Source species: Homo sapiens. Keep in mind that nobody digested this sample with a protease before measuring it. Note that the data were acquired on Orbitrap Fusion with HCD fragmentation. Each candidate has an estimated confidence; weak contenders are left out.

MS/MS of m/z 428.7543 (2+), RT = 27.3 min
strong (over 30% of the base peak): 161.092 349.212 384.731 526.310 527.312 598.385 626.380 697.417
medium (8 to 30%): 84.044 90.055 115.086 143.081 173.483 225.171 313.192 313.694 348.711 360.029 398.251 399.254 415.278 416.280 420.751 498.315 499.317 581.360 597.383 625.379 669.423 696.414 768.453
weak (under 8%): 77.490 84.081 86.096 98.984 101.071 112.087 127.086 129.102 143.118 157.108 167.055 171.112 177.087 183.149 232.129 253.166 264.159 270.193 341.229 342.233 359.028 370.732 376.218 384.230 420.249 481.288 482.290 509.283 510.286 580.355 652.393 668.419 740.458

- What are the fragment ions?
  - y2, 161.092
- b5, 526.310
- b6, 625.379
- b7, 696.414
- a6, 597.383
- a5, 498.315
- immonium Q-17, 84.044
- y2-18, 143.081
- b7^2, 348.711
- y1, 90.055
- b4, 398.251
- b6^2, 313.192
- a7, 668.419
- y3, 232.129
- immonium Q, 101.071
- immonium L/I, 86.096
- b8^2, 384.230
- b5-17, 509.283
- immonium R-17, 112.087
- b2-17, 253.166
- b3, 341.229
- b2, 270.193

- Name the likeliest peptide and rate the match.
  RIAGQVAAA
Probability: 0.99
Lower-ranked matches: none

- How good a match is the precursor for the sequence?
  Error +1.6 ppm vs. calculated m/z 428.7536.